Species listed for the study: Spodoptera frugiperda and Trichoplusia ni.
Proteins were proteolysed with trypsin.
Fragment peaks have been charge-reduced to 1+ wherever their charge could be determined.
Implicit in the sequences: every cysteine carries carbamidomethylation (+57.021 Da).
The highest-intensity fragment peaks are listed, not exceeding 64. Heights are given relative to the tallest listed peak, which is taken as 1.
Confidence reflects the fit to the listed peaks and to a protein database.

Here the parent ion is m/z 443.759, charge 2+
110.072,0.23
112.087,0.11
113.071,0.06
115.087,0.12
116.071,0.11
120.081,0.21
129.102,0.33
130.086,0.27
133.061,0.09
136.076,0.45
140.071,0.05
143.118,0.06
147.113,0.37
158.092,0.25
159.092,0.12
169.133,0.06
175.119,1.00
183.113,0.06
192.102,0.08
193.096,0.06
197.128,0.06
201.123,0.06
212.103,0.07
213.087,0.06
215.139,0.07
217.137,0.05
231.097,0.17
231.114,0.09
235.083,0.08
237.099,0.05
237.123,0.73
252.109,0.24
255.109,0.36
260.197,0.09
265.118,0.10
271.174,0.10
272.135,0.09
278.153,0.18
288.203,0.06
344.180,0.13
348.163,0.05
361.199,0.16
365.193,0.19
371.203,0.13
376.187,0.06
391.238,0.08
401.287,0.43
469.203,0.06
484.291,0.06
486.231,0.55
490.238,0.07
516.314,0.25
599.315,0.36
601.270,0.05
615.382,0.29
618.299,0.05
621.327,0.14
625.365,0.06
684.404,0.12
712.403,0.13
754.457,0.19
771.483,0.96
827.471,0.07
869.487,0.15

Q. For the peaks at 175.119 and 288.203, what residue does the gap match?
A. Gap: 113.084 | Match: leucine or isoleucine (L/I) | Residue mass: 113.084

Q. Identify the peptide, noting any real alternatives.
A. DRVDLLR
ID confidence: 99%

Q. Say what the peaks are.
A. 112.09 Imm-R-NH3 | 158.09 y1-NH3+ | 175.12 y1+ | 255.11 b2-NH3+ | 271.17 y2-NH3+ | 272.14 b2+ | 288.20 y2+ | 371.20 b3+ | 401.29 y3+ | 469.20 b4-NH3+ | 484.29 internal-RVDL | 486.23 b4+ | 516.31 y4+ | 599.32 b5+ | 615.38 y5+ | 684.40 a6+ | 712.40 b6+ | 754.46 y6-NH3+ | 771.48 y6+

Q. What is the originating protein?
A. Histone deacetylase (LOC118269201, A0A9R0F0S6, Spodoptera frugiperda), residues 153 to 159 (not unique: other genes encoding it, 1).

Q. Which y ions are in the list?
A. y1, y2, y3, y4, y5 and y6.

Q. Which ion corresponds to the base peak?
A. Peak m/z 175.119 -> y1+: the last residue (R), charge 1+.